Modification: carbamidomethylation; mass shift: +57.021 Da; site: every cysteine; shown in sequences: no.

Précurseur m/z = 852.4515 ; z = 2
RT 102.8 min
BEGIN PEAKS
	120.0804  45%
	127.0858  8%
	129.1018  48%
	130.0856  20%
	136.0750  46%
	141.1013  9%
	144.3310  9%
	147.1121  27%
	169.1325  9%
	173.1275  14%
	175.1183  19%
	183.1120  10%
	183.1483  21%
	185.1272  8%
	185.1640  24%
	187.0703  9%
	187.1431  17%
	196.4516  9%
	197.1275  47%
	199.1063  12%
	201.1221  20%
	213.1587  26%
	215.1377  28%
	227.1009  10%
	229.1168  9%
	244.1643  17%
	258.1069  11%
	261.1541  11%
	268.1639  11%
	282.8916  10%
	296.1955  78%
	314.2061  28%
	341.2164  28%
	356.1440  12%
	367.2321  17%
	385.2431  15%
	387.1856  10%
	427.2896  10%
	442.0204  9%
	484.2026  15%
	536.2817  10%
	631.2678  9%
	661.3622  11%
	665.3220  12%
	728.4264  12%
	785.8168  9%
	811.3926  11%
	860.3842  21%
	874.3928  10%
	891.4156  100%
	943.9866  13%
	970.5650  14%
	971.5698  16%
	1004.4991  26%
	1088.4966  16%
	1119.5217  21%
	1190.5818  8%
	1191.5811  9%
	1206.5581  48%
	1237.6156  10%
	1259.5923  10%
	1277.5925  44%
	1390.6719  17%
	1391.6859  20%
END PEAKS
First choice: LTVLASDLPEEQFNK
P(correct): 0.90
Next best: n/a
Elemental formula: C76H122N18O26
Error: +6.3 ppm
Bonds covered: 11 of 14
Protein: Nuclear pore complex protein Nup133 (NUP133, A0A671TQ87)
Taxon: Sparus aurata
Residues whose order the peaks leave open: L1-T2, P9-E10, Q12-F13
Labelled peaks: {"147.1121": "y1", "261.1541": "y2", "536.2817": "y4", "665.3220": "y5", "891.4156": "y7", "1004.4991": "y8", "1119.5217": "y9", "1206.5581": "y10", "1277.5925": "y11", "1390.6719": "y12", "215.1377": "b2", "314.2061": "b3", "427.2896": "b4", "129.1018": "y1-H2O", "130.0856": "y1-NH3", "874.3928": "y7-NH3", "1259.5923": "y11-H2O", "197.1275": "b2-H2O", "296.1955": "b3-H2O", "187.1431": "a2", "173.1275": "int(TV-CO)", "183.1120": "int(TV-H2O)", "185.1272": "int(LA)", "185.1640": "int(VL-CO)", "199.1063": "int(PE-CO)", "201.1221": "int(TV)", "213.1587": "int(VL)", "227.1009": "int(PE)", "229.1168": "int(DL)", "258.1069": "int(EQ)", "356.1440": "int(PEE)", "385.2431": "int(TVLA)", "387.1856": "int(LASD)", "484.2026": "int(PEEQ)", "631.2678": "int(PEEQF)", "120.0804": "imm(F)", "1391.6859": "y12 isotope"}

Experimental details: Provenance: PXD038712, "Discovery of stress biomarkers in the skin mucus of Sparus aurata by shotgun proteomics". The sample was obtained from Sparus aurata. Conditions of this sample: material: skin mucus; treatment: hypoxia. The proteins were cleaved with trypsin. Mass spectrometer used: Q Exactive.